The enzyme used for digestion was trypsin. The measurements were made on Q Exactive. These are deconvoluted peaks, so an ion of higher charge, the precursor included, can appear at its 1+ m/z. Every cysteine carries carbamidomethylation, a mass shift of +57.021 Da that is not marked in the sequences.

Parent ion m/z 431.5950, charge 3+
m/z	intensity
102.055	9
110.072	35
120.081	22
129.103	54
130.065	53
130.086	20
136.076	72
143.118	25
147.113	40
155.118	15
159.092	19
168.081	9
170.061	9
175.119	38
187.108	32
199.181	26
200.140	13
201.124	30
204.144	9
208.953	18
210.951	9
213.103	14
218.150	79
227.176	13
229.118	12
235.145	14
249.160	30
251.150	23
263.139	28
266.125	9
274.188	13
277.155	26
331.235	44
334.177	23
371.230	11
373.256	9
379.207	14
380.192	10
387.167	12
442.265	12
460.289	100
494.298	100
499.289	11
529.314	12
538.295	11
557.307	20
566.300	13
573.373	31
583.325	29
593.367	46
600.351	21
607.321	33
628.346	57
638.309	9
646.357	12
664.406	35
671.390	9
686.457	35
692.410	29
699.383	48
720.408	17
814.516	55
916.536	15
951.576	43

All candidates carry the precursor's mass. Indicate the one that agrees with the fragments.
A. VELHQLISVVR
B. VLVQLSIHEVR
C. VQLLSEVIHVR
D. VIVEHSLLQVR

VELHQLISVVR, candidate A. Matching b and y ions: 11 for A, 2 for B, 2 for C and 2 for D.

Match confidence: 99%
Peak labels: [(102.055, "Imm-E"), (110.072, "Imm-H"), (175.119, "y1"), (201.124, "a2"), (229.118, "b2"), (274.188, "y2"), (373.256, "y3"), (379.207, "int LHQ"), (380.192, "int ELH"), (442.265, "int QLIS"), (460.289, "y4"), (573.373, "y5"), (607.321, "b5"), (686.457, "y6"), (692.410, "a6"), (720.408, "b6"), (814.516, "y7"), (951.576, "y8")]